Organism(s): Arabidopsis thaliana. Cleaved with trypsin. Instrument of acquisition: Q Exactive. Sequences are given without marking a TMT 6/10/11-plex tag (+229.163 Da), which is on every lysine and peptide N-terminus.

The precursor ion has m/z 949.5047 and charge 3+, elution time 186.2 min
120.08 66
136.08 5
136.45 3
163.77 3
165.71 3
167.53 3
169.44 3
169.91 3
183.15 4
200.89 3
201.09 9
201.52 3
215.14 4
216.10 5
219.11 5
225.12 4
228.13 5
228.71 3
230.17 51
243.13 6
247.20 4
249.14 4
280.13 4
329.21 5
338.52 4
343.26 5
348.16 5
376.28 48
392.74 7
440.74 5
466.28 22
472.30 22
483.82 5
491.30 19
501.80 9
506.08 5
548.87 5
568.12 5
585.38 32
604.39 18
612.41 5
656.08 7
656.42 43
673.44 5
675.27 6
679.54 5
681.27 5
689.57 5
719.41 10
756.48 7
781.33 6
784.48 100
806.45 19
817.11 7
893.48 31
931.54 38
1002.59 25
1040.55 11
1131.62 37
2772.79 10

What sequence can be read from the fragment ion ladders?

The precursor m/z of 949.5047 at charge 3+ translates to a neutral mass of 2845.492 Da.

y ions, from the C-terminus, starting at water plus a proton (19.018):
y1 376.28: +357.26 = K(+229.16)
y2 491.30: +115.02 = D
y3 604.39: +113.09 = L/I
y4 719.41: +115.02 = D
y5 806.45: +87.04 = S
y6 893.48: +87.03 = S
y7 1040.55: +147.07 = F
Interval from the last y ion to the full peptide (MH+): 1805.95 = a stretch of undetermined residues

Stepping through the b ions from the N-terminus, beginning from a proton (1.007):
b1 343.26: +342.25 = L/I with the terminal +229.16
b2 472.30: +129.04 = E
b3 585.38: +113.08 = L/I
b4 656.42: +71.04 = A
b5 784.48: +128.06 = Q
b6 931.54: +147.06 = F
b7 1002.59: +71.05 = A
b8 1131.62: +129.03 = E

The complement of y 1040.55 lies 675.34 from b 1131.62: a stretch of undetermined residues

Reading, N- to C-terminus: LELAQFAE[675.34]FSSDLDK (unresolved stretches are given as masses). Each L may be isoleucine.

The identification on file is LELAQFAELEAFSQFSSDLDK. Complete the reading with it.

675.34 = LEAFSQ (calculated 675.323)
The whole peptide comes to 2845.479 Da, against 2845.492 measured.

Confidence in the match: 0.99
Ions assigned: 376.28: y(1); 491.30: y(2); 604.39: y(3); 719.41: y(4); 806.45: y(5); 893.48: y(6); 1040.55: y(7); 343.26: b(1); 472.30: b(2); 585.38: b(3); 656.42: b(4); 784.48: b(5); 931.54: b(6); 1002.59: b(7); 1131.62: b(8); 756.48: a(5); 201.09: AE internal; 215.14: EL-CO internal; 216.10: SQ internal; 219.11: FA internal; 225.12: EL-H2O internal; 243.13: EL internal; 348.16: FAE internal; 120.08: imm F; 230.17: intact tag